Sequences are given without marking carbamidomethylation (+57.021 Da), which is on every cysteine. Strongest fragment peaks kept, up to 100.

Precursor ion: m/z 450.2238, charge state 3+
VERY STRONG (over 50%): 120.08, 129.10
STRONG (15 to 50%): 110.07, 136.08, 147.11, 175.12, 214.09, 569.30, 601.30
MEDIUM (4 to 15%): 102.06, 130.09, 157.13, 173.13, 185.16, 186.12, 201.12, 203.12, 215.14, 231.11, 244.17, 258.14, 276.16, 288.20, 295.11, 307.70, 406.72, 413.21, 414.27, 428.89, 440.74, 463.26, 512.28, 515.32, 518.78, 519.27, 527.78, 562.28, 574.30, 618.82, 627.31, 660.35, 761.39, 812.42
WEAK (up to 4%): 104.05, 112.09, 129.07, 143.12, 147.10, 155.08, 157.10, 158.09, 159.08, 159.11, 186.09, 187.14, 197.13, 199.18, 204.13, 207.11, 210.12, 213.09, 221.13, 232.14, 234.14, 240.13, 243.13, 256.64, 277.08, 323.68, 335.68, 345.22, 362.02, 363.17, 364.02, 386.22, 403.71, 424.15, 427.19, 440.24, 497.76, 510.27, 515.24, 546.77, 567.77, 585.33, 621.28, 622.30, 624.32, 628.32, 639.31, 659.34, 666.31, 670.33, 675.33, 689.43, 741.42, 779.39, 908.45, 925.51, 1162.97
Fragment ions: 147.11 [y1 +K], 276.16 [y2 +E], 413.21 [y3 +H], 207.11 [y3^2], 512.28 [y4 +V], 256.64 [y4^2], 627.31 [y5 +D], 812.42 [y7 +GK], 406.72 [y7^2], 925.51 [y8 +I], 463.26 [y8^2], 527.78 [y9^2 +E], 601.30 [y10^2 +M[Oxidation]], 295.11 [b2 +FM[Oxidation]], 424.15 [b3 +E], 129.10 [y1-H2O], 130.09 [y1-NH3], 258.14 [y2-H2O], 518.78 [y9-H2O^2], 519.27 [y9-NH3^2], 569.30 [y10-CH4SO^2], 231.11 [b2-CH4SO], 428.89 [parent-CH4SO^3], 186.12 [internal GK], 215.14 [internal EI-CO], 243.13 [internal EI], 277.08 [internal M[Oxidation]E], 102.06 [imm E], 104.05 [imm M], 110.07 [imm H], 120.08 [imm F]
ID: FM[Oxidation]EIGKDVHEK
Confidence: confident, 99%
Modifications: oxidation on M2 | Chemical formula: C59H93N15O19S | Precursor mass error: +0.2 ppm | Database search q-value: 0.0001

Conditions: Enzymatic digestion was performed using trypsin.